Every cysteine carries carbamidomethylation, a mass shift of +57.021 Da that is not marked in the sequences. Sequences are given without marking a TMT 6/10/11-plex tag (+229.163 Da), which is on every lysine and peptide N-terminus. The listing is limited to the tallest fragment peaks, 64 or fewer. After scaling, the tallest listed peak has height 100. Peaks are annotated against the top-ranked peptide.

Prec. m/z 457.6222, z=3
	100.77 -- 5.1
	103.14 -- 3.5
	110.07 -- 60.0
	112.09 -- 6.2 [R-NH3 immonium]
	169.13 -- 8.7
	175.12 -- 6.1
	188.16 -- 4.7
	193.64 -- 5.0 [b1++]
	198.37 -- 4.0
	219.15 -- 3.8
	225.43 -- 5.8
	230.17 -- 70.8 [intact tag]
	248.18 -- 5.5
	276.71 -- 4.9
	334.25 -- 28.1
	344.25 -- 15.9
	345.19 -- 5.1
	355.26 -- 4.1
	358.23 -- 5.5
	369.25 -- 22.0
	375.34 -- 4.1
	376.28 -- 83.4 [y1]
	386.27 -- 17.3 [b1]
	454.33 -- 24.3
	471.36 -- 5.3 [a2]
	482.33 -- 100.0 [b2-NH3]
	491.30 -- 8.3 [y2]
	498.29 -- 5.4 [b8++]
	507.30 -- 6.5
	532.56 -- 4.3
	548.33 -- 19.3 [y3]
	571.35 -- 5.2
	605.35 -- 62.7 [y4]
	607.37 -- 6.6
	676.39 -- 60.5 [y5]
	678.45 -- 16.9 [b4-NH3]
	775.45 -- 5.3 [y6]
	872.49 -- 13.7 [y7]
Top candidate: RIPVAGGDK
Confidence in the match: 0.99
Other contenders: none found
Formula: C55[13C]8H109N15[15N]2O16
Matched intensity: 66%
Bond coverage: 8 of 8
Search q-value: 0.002
Protein: Cyclin-T1 (CCNT1, O60563)
Location: 463-471
Species: Homo sapiens
Cleavage: one end was not made by the enzyme

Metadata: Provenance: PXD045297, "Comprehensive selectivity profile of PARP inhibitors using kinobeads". Sample from Homo sapiens. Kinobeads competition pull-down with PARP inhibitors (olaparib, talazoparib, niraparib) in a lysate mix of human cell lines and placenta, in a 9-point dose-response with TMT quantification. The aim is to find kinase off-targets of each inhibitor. Sample conditions: material: lysate mix of HEK293, K-562, HepG2 cells and placenta; method: kinobeads pull-down, TMT labelled. The digest was prepared with trypsin.